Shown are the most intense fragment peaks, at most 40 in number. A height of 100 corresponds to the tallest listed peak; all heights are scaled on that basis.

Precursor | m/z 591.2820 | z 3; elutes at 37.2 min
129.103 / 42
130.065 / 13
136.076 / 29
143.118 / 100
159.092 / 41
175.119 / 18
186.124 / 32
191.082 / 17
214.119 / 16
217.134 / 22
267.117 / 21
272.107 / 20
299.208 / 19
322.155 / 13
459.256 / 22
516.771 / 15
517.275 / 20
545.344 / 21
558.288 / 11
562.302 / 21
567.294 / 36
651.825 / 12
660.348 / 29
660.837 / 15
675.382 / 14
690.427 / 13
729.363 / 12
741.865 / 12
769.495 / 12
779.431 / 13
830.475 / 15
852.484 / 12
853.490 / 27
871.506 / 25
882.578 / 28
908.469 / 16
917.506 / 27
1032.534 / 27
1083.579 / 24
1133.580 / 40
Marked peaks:
mz,ion
175.119,y(1)
545.344,y(4)
830.475,y(7)
917.506,y(8)
459.256,y(8)++
1032.534,y(9)
516.771,y(9)++
1133.580,y(10)
567.294,y(10)++
741.865,y(12)++
558.288,y(10)-H2O++
651.825,y(11)-NH3++
272.107,b(3)-H2O
136.076,imm. Y
159.092,imm. W
Best match: GTMYWTDSGLDKIER
Match confidence: 99%
Formula: C77H118N20O26S
Calculated monoisotopic mass: 1770.8247 Da
Precursor error: -0.3 ppm
Intensity explained: 37%
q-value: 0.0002
Residues whose order the peaks leave open: G1-M3, Y4-W5, G9-D11, K12-E14

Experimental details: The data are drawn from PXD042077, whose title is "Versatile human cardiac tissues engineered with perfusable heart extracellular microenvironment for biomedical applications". The material is from Sus scrofa domesticus. Conditions of this sample: material: decellularized heart extracellular matrix hydrogel. Protease for the digest: trypsin. The measurements used Q Exactive HF as the mass spectrometer and HCD for fragmentation.